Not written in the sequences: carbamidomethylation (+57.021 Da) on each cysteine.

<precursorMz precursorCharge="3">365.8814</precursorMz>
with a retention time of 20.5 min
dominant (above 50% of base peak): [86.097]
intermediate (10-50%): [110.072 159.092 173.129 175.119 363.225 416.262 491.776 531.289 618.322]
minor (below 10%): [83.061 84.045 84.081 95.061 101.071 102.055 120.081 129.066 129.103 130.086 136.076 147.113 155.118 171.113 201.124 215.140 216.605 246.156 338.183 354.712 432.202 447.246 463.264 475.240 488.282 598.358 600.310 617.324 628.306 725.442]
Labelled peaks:
y1 175.119
y6 725.442
y6++ 363.225
y8++ 463.264
y9++ 491.776
b2 171.113
y6-NH3++ 354.712
internal GA-CO 101.071
internal GA 129.066
internal TV-CO 173.129
internal TV 201.124
E-H2O immonium 84.045
L/I immonium 86.097
E immonium 102.055
Match: LGAEPTVRPR
Estimated confidence: 0.90
Molecular formula: C47H82N16O14
Calculated monoisotopic mass: 1094.6196 Da
Error: +2.5 ppm
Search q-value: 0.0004
Protein: Tau-tubulin kinase 1 (TTBK1, Q5TCY1)
Observed mass: 1094.622 Da

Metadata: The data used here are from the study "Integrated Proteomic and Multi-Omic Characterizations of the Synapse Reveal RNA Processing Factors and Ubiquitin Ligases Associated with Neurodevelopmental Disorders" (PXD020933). Species listed for the study: Homo sapiens and Mus musculus. Recorded for this sample: strain: hiPSC-derived induced neurons; material: induced neurons; time: 3 weeks; extract: postsynaptic density fraction. Digestion: trypsin. MS2 spectra: HCD, acquired on Q Exactive.